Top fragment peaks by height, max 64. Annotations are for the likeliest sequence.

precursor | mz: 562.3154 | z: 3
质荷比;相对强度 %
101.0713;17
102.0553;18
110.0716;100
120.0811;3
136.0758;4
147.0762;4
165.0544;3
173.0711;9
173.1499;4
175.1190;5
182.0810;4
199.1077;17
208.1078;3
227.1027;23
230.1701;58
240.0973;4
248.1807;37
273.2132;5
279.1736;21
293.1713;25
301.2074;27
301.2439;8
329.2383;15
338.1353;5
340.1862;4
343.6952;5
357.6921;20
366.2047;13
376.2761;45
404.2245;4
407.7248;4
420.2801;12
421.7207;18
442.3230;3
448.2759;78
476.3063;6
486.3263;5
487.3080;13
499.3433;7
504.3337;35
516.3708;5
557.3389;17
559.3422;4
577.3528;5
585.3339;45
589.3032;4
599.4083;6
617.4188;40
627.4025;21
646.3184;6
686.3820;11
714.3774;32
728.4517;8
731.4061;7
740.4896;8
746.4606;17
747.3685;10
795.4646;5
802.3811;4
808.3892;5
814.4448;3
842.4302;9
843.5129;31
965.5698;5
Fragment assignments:
376.2761	y1
504.3337	y2
617.4188	y3
746.4606	y4
843.5129	y5
301.2074	b1
448.2759	b2
585.3339	b3
293.1713	b3++
714.3774	b4
357.6921	b4++
842.4302	b5
421.7207	b5++
486.3263	y2-H2O
487.3080	y2-NH3
599.4083	y3-H2O
728.4517	y4-H2O
273.2132	a1
420.2801	a2
557.3389	a3
686.3820	a4
814.4448	a5
199.1077	internal-PE-CO
227.1027	internal-PE
340.1862	internal-PEL
101.0713	immonium Q
102.0553	immonium E
110.0716	immonium H
120.0811	immonium F
230.1701	whole tag
Ranked matches:
* (tmt)-AFHEQPELQK(tmt)	90%
Modifications: a TMT 6/10/11-plex tag on the N-terminus and a TMT 6/10/11-plex tag on K10; Chemical formula: C71[13C]8H123N17[15N]2O21; Calculated mass: 1683.9350 Da; Error: -6.3 ppm; Backbone bonds with an ion: 9 of 9; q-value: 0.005

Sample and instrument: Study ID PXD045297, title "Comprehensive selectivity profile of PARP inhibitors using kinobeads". Organism: Homo sapiens. The digesting enzyme was trypsin.